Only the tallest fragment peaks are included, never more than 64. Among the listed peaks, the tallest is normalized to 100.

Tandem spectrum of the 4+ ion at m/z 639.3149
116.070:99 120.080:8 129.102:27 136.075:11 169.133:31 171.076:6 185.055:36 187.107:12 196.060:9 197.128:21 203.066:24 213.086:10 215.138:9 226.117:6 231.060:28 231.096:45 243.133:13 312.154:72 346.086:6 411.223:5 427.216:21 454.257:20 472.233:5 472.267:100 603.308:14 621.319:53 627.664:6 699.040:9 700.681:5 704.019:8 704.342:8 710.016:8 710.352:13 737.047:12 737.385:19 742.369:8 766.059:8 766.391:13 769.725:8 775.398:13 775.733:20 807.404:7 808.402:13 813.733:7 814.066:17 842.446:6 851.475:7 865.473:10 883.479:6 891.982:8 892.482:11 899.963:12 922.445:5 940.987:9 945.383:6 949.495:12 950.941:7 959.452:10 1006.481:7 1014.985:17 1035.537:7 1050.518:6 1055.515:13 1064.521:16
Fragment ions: 116.070: y1 +P; 231.096: y2 +D; 427.216: y4 +PV; 231.060: b2 +DD; 346.086: b3 +D; 945.383: b9; 950.941: b17++; 1014.985: b18++ +K; 1064.521: b19++ +V; 710.016: b19+++; 742.369: b20+++ +P; 813.733: b22+++ +VD; 213.086: y2-H2O; 312.154: y3-H2O; 1006.481: b18-NH3++; 1055.515: b19-H2O++; 203.066: a2; 411.223: internal VPVD; 710.352: b19+++ 13C; 814.066: b22+++ 13C
Leading candidate: DDDGTGQKQIWRIEGSNKVPVDP
Conf.: 0.90
Elemental formula: C109H172N32O39; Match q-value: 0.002; From protein: Gelsolin (GSN, P06396); Precursor neutral mass: 2553.230 Da; Residues whose order the peaks leave open: G4-Q9, I10-N17

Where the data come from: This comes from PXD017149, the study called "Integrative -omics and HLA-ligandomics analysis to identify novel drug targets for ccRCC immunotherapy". Material from Homo sapiens was analysed. Conditions of this sample: material: tumor tissue; clinical group: clear cell renal cell carcinoma; extract: HLA class II peptides (Tü39 and L243 immunoprecipitation). Note that the peptides were measured with no protease digestion. Peptides were fragmented with HCD and the spectra were recorded on LTQ Orbitrap.